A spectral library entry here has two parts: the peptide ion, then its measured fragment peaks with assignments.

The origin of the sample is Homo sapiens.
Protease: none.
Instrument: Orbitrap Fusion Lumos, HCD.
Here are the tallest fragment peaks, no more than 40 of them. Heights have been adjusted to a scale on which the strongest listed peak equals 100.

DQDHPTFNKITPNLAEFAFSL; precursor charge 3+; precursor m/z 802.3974
<peaks>
[110.071,12] <immonium H>
[120.081,100] <immonium F>
[129.102,38]
[132.102,14] <y1>
[136.076,28]
[173.129,13]
[178.254,16]
[178.264,26]
[200.139,8]
[201.124,11] <y2-H2O>
[207.113,8] <FS-CO internal>
[212.103,20] <PN internal>
[219.134,45] <y2>
[233.113,7]
[235.107,11] <FS internal>
[325.187,15] <PNL internal>
[390.210,6]
[396.224,7] <PNLA internal>
[444.310,7]
[468.183,6] <a4>
[496.179,17] <b4>
[525.268,6] <PNLAE internal>
[573.340,6]
[611.373,8]
[754.862,9] <b13++>
[796.399,6] <precursor-H2O+++>
[811.393,10] <b14++>
[811.898,12] <b14++ isotope>
[826.407,7]
[838.408,8] <b15-NH3++>
[846.923,12] <b15++>
[871.432,6]
[902.440,6] <b16-H2O++>
[902.930,8] <b16-NH3++>
[911.442,29] <b16++>
[955.395,6] <b8>
[976.474,7] <b17-NH3++>
[984.983,17] <b17++>
[1020.494,15] <b18++>
[1297.615,9] <b11>
</peaks>
ID confidence: 0.99

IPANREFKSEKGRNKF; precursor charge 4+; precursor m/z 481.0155
<peaks>
[110.071,2]
[120.081,7] <immonium F>
[129.102,14]
[143.118,2]
[166.086,2] <y1>
[178.255,2]
[178.264,4]
[375.224,2] <y6++>
[414.230,2] <y10+++>
[422.228,3]
[448.240,2]
[448.489,6]
[448.738,5]
[452.744,40] <y15++++>
[452.995,39] <y15++++ isotope>
[465.744,2]
[483.262,6] <y8++>
[515.945,2]
[530.263,2]
[542.958,2]
[547.291,3] <y13+++>
[548.297,12]
[554.300,10]
[565.297,3]
[568.285,3] <PANRE internal>
[570.973,23] <y14+++>
[591.988,2]
[594.313,2]
[597.320,6]
[597.650,15]
[603.324,100] <y15+++>
[620.842,2] <y10++>
[621.345,7] <y5>
[749.444,4] <y6>
[830.950,2]
[831.450,2]
[843.447,4]
[855.954,2] <y14++>
[878.482,2] <y7>
[965.518,4] <y8>
</peaks>
ID confidence: 0.99